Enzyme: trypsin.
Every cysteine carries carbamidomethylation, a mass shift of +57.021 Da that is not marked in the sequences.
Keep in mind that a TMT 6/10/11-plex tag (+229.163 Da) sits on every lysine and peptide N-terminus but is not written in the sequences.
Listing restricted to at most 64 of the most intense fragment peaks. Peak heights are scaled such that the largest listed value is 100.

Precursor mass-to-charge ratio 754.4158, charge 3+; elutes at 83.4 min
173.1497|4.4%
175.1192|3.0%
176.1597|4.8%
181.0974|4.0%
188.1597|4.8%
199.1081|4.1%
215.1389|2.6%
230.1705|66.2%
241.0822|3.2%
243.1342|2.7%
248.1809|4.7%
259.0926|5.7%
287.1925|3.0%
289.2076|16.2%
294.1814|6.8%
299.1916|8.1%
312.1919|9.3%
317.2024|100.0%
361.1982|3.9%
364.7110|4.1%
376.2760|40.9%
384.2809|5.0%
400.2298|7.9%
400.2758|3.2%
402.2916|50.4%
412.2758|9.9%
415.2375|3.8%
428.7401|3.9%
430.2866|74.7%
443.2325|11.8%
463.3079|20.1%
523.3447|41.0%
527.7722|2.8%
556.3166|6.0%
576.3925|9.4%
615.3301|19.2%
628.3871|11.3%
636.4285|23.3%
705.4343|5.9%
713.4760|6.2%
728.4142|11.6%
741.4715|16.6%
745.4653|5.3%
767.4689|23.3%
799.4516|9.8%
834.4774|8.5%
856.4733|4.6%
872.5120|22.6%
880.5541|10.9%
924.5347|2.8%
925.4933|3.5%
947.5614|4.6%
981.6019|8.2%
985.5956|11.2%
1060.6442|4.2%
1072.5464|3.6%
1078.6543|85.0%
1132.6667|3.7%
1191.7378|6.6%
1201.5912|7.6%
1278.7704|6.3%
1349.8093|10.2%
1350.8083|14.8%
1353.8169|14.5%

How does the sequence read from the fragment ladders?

The precursor, m/z 754.4158 with charge state 3+, has neutral mass 2260.226 Da.

y series, read from the C-terminus, starting from water plus a proton (19.018):
y1 376.2760: +357.2582 = K(+229.16)
y2 463.3079: +87.0319 = S
y3 576.3925: +113.0846 = L/I
y4 705.4343: +129.0418 = E
y5 834.4774: +129.0431 = E
y6 947.5614: +113.0840 = L/I
y7 1060.6442: +113.0828 = L/I
Going from the last y ion to the whole peptide (MH+): 1200.59 = a gap (residues unknown)

b series (read from the N-terminus; start 1.007, a proton):
b? 615.3301: +614.3228 = a gap (residues unknown)
b? 728.4142: +113.0841 = L/I
b? 799.4516: +71.0374 = A
b? 856.4733: +57.0217 = G
b? 1072.5464: +216.0731 = maybe D + T, or E + S; order not shown
b? 1201.5912: +129.0448 = E

Combined: (614.3228 Da)LAG(216.0731 Da)ELLEELSK. These steps give only the mass of each gap. I and L are not distinguished.

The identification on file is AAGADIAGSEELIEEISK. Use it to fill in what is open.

Gap 614.3228 -> [TMT6plex]-AAGAD (614.323)
Gap 216.0731 -> SE (216.075)
Total: 2260.220 Da calculated, 2260.226 Da from the precursor.

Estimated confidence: 99%
Assignments:
cleaved tag: 230.1705
y_1: 376.2760
y_2: 463.3079
y_3: 576.3925
b_5: 615.3301
y_4: 705.4343
b_6: 728.4142
b_7: 799.4516
y_5: 834.4774
b_8: 856.4733
b_9-H2O: 925.4933
y_6: 947.5614
y_7: 1060.6442
b_10: 1072.5464
b_11: 1201.5912
Looks chimeric with: SIPTLMIFK/2 at m/z 754.47, with b_2 430.2866, y_2 523.3447, b_4 628.3871, y_3 636.4285, b_5 741.4715, y_4 767.4689, b_6 872.5120, y_5 880.5541, y_6 981.6019, b_7 985.5956, y_7 1078.6543, b_8 1132.6667, y_8 1191.7378